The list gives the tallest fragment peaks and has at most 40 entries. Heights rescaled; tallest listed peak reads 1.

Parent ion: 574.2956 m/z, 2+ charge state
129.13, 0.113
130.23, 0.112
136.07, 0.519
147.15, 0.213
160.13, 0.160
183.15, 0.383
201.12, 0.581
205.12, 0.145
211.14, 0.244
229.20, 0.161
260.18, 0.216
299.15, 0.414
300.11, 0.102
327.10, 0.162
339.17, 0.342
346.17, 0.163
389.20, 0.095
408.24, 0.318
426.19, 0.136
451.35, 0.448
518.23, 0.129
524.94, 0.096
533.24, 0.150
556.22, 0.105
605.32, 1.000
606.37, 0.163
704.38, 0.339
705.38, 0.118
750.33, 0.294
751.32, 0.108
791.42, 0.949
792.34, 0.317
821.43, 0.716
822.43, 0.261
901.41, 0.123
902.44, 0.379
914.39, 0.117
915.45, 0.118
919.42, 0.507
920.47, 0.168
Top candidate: EVQSVSEEIK, probability 99%
Modifications: none
Theoretical neutral mass: 1146.5768 Da
Precursor error: -0.2 ppm
Intensity explained: 52%
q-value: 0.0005
Organism: Danio rerio
Neutral mass: 1146.577 Da
Residues the ladder does not order: E1-V2
What each peak is: [(129.13, "y1-H2O"), (147.15, "y1"), (201.12, "a2"), (211.14, "b2-H2O"), (229.20, "b2"), (260.18, "y2"), (339.17, "b3-H2O"), (389.20, "y3"), (426.19, "b4-H2O"), (518.23, "y4"), (605.32, "y5"), (606.37, "y5 M+1"), (704.38, "y6"), (705.38, "y6 M+1"), (791.42, "y7"), (792.34, "y7 M+1"), (919.42, "y8"), (920.47, "y8 M+1")]

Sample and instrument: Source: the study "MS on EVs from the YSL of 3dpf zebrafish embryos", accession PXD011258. The sample analysed here came from Danio rerio. Sample conditions: material: extracellular vesicles. Digestion: trypsin. Data were collected with HCD fragmentation on LTQ Orbitrap. Fragments were measured at unit resolution, so match them within 0.5 m/z.